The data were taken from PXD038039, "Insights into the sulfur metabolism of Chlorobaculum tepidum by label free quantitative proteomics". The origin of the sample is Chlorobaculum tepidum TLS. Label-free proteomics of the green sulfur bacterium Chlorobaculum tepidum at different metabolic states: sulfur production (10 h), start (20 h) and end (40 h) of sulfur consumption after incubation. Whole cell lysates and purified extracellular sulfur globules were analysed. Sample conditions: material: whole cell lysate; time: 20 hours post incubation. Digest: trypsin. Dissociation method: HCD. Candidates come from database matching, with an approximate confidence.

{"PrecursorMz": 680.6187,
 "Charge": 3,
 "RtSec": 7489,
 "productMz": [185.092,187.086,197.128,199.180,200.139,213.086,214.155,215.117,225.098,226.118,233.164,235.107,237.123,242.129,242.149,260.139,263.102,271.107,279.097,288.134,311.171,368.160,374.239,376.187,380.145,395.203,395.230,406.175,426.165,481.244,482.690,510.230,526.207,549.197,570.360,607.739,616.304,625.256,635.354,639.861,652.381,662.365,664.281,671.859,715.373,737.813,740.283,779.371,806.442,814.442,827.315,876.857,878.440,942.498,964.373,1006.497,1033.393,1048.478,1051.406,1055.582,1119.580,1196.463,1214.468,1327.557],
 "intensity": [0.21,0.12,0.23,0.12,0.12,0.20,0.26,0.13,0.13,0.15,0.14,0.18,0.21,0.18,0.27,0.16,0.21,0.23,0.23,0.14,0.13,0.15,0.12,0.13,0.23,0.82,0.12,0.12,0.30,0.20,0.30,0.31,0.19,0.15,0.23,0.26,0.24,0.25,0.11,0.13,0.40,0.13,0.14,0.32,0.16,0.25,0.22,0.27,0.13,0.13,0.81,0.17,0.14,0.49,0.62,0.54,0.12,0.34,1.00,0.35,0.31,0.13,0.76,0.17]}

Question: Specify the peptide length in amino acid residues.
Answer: 16 amino acid residues.

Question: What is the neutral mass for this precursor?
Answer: 2038.834 Da [(m/z − 1.00728) × 3].

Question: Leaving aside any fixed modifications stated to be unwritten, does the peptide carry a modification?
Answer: Modifications to report: none.

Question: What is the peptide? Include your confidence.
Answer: WTYDFLYSHSDDDGYR - firm

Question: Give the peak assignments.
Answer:
y3: 395.203
y4: 510.230
y5: 625.256
y6: 740.283
y7: 827.315
y8: 964.373
y8++: 482.690
y9: 1051.406
y9++: 526.207
y10: 1214.468
y10++: 607.739
y11: 1327.557
y11++: 664.281
y12++: 737.813
y14++: 876.857
b2: 288.134
y9-H2O: 1033.393
y10-H2O: 1196.463
a2: 260.139
int SH: 225.098
int DF-CO: 235.107
int DF: 263.102
int YD: 279.097
int DFL: 376.187
int TYD: 380.145
int YDF: 426.165

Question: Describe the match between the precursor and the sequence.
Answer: We calculate m/z 680.6184, so the error is +0.5 ppm.

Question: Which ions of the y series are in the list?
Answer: y3, y4, y5, y6, y7, y8, y9, y10, y11, y12 and y14.